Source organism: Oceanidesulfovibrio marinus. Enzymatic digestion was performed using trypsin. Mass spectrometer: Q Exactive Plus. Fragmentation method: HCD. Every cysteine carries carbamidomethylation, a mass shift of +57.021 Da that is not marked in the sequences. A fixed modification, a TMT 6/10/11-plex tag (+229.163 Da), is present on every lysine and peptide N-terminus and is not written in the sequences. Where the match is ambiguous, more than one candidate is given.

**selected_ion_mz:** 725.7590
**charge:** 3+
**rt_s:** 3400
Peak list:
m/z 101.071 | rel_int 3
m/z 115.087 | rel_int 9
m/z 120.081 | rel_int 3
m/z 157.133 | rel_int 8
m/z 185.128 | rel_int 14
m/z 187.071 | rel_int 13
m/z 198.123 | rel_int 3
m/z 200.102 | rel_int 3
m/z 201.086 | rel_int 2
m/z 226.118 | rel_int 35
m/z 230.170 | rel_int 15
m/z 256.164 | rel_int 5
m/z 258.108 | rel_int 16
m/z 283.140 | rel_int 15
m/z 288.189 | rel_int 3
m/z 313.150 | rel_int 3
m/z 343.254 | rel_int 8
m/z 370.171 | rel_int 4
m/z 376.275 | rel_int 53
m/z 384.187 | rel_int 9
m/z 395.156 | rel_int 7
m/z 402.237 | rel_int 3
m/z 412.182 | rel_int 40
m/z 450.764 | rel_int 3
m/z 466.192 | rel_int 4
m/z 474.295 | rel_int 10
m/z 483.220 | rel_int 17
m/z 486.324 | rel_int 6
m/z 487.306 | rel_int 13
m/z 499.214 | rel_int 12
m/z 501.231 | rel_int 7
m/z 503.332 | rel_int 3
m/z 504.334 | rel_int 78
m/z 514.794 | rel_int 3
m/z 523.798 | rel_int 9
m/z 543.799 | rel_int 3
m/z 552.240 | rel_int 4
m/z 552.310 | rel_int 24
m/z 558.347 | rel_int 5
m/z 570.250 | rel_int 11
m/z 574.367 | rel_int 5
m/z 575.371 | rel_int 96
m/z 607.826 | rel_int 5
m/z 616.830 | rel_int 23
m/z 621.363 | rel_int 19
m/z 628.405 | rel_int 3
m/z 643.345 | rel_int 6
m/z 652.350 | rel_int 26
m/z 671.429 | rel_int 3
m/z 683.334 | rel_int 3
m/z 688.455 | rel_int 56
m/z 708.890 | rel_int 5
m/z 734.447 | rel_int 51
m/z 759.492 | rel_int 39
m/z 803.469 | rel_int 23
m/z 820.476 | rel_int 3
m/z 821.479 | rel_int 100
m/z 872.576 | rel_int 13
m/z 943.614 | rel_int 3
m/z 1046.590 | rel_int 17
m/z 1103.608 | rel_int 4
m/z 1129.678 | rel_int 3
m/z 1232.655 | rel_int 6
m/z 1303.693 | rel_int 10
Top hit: IMFLSPQGEALALAQK
Assignment confidence: very strong
Mods: only the fixed ones | Precursor mass error: +0.6 ppm | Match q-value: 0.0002 | From protein: tRNA pseudouridine synthase B (truB, A0ABX6NL40) | Position in protein: 270-285 | Measured neutral mass: 2174.255 Da | Residues whose order the peaks leave open: P6-Q7
Matched peaks:
  376.275 y(1) +K
  504.334 y(2) +Q
  575.371 y(3) +A
  288.189 y(3)++
  688.455 y(4) +L
  759.492 y(5) +A
  872.576 y(6) +L
  943.614 y(7) +A
  1129.678 y(9) +GE
  343.254 b(1) +I
  474.295 b(2) +M
  621.363 b(3) +F
  734.447 b(4) +L
  821.479 b(5) +S
  1046.590 b(7) +PQ
  1103.608 b(8) +G
  1232.655 b(9) +E
  1303.693 b(10) +A
  486.324 y(2)-H2O
  487.306 y(2)-NH3
  558.347 y(3)-NH3
  671.429 y(4)-NH3
  803.469 b(5)-H2O
  157.133 int(AL-CO)
  185.128 int(AL)
  187.071 int(GE)
  198.123 int(PQ-CO)
  200.102 int(AQ)
  201.086 int(EA)
  226.118 int(PQ)
  256.164 int(ALA)
  258.108 int(GEA)
  283.140 int(PQG)
  313.150 int(SPQ)
  370.171 int(SPQG)
  412.182 int(PQGE)
  483.220 int(PQGEA)
  101.071 Q immonium
  120.081 F immonium
  230.170 whole tag